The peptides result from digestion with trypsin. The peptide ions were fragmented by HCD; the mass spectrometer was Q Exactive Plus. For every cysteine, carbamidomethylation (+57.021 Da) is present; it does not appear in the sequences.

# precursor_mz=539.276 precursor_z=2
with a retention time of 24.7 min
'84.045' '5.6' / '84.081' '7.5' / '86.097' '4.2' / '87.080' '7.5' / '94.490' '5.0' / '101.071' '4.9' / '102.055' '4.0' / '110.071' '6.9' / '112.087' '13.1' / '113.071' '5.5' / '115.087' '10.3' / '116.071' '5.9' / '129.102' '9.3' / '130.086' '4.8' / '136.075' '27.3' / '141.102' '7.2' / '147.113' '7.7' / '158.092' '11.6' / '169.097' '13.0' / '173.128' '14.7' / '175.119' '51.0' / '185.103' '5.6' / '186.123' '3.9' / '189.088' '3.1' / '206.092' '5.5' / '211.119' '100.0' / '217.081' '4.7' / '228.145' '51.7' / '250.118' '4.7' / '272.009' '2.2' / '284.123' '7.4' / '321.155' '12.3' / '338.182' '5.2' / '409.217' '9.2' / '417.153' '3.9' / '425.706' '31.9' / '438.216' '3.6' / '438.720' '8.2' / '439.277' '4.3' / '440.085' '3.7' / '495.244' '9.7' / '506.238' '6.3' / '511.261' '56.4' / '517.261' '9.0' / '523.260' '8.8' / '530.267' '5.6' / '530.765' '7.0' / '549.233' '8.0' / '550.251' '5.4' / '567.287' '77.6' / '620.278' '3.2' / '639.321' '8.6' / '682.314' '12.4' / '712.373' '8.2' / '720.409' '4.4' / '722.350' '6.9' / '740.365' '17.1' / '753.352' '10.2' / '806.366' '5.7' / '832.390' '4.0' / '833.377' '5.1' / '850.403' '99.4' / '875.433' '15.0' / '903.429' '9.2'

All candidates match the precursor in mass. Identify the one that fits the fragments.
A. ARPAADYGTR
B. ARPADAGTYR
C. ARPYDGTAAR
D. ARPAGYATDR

Answer: B

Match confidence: 99%
Assigned peaks: 175.119 y1 | 338.182 y2 | 567.287 y5 | 682.314 y6 | 753.352 y7 | 850.403 y8 | 425.706 y8(2+) | 228.145 b2 | 511.261 b5 | 639.321 b7 | 740.365 b8 | 903.429 b9 | 158.092 y1-NH3 | 321.155 y2-NH3 | 832.390 y8-H2O | 833.377 y8-NH3 | 495.244 y9-NH3(2+) | 211.119 b2-NH3 | 722.350 b8-H2O | 712.373 a8 | 875.433 a9 | 530.267 p-H2O(2+) | 530.765 p-NH3(2+) | 141.102 int(PA-CO) | 169.097 int(PA) | 284.123 int(PAD) | 112.087 immonium R-NH3 | 136.075 immonium Y